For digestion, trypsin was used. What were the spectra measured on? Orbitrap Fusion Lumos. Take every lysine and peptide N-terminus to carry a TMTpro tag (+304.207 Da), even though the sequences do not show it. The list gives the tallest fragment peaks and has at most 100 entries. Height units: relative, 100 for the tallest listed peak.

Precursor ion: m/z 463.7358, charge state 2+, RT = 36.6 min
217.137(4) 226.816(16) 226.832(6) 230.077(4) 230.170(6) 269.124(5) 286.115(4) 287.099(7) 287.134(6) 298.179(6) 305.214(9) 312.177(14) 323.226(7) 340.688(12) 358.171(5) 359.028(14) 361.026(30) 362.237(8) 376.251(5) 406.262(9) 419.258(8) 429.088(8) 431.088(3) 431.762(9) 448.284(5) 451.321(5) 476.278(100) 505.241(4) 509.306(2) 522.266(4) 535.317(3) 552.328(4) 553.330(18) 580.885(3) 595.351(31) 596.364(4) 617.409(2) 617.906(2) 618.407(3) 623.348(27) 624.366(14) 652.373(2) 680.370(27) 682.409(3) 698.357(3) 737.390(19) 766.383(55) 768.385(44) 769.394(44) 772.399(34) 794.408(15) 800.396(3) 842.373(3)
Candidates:
  GGGFGGGN: 99%
PTMs: only the fixed ones
Calculated mass: 925.4578 Da
Share of listed intensity explained: 39%
Organism: Bdellovibrio bacteriovorus
Order not fixed by the main ion series: none
Matched peaks: 362.237 (b1+), 419.258 (b2+), 476.278 (b3+), 623.348 (b4+), 680.370 (b5+), 737.390 (b6+), 794.408 (b7+), 230.077 (y3-NH3+), 286.115 (y4-H2O+), 287.099 (y4-NH3+), 448.284 (a3+), 595.351 (a4+), 652.373 (a5+), 305.214 (tag ion)